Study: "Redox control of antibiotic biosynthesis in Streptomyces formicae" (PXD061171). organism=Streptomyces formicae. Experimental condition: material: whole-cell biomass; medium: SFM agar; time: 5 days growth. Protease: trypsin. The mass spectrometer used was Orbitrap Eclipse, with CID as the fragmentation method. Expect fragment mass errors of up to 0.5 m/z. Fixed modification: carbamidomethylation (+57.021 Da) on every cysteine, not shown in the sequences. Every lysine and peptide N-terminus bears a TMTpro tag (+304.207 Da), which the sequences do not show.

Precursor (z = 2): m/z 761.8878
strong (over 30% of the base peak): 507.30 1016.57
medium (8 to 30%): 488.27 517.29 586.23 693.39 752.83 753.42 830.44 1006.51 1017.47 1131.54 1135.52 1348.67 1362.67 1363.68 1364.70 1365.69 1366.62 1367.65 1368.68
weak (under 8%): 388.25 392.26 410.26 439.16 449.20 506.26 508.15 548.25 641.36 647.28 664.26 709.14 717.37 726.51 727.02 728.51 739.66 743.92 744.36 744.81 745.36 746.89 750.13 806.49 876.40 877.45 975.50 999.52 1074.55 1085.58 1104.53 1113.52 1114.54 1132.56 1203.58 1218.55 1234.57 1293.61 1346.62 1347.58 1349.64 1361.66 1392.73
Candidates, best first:
- SDGELAEEVNR (0.99)
Modified residues: only the fixed ones
Calculated mass: 1521.7596 Da
Bond coverage: 9 of 10
Protein: Inosine-5'-monophosphate dehydrogenase (KY5_7548, A0A291QM24)
Residues: 146-156
Organism: Streptomyces formicae
Precursor neutral mass: 1521.761 Da
Ion assignments: 388.25 y3+, 392.26 b1+, 507.30 b2+, 508.15 b2+ iso1, 517.29 y4+, 693.39 b4+, 717.37 y6+, 752.83 parent-H2O++, 806.49 b5+, 830.44 y7+, 877.45 b6+, 999.52 y9-NH3+, 1006.51 b7+, 1016.57 y9+, 1017.47 y9+ iso1, 1113.52 y10-H2O+, 1131.54 y10+, 1132.56 y10+ iso1, 1135.52 b8+, 1234.57 b9+, 1348.67 b10+, 1349.64 b10+ iso1